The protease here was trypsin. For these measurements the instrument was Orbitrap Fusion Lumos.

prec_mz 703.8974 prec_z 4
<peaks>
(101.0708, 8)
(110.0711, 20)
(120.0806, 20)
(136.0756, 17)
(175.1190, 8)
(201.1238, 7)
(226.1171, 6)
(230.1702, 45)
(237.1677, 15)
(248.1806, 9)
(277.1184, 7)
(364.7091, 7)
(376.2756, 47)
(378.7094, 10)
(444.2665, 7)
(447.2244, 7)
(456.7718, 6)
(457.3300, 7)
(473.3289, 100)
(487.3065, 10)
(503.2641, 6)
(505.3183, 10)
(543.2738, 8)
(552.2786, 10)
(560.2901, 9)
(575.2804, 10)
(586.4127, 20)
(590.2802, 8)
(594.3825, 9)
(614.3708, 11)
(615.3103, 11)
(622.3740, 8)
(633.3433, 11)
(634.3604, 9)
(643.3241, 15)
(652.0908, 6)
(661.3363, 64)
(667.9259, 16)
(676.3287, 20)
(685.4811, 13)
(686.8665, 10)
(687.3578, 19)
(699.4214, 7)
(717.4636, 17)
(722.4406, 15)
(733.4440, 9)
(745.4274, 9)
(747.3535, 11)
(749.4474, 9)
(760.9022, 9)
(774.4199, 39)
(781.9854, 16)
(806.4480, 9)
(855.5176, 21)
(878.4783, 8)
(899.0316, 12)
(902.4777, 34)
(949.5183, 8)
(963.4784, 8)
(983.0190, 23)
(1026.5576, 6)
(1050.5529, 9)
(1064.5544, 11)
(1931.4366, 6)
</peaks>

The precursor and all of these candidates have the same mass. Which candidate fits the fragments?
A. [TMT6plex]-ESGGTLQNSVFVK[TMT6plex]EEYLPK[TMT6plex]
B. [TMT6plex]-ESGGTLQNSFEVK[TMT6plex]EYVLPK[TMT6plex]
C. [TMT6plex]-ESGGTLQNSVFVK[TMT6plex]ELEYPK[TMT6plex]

Which one? B, [TMT6plex]-ESGGTLQNSFEVK[TMT6plex]EYVLPK[TMT6plex]. Matching b and y ions: 11 for A, 17 for B and 10 for C.

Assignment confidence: very high, 99%
Matched peaks:
101.0708  immonium Q
120.0806  immonium F
136.0756  immonium Y
230.1702  tag ion
237.1677  y2^2
277.1184  internal FE
376.2756  y1
457.3300  internal VK[TMT6plex]
473.3289  y2
487.3065  internal K[TMT6plex]E
503.2641  b3
560.2901  b4
586.4127  y3
633.3433  a5
643.3241  b5-H2O
661.3363  b5
667.9259  y7^2
685.4811  y4
717.4636  y8^2
733.4440  internal FEVK[TMT6plex]
774.4199  b6
781.9854  y9^2
855.5176  y10^2
899.0316  y11^2
902.4777  b7
983.0190  b14^2
1064.5544  b15^2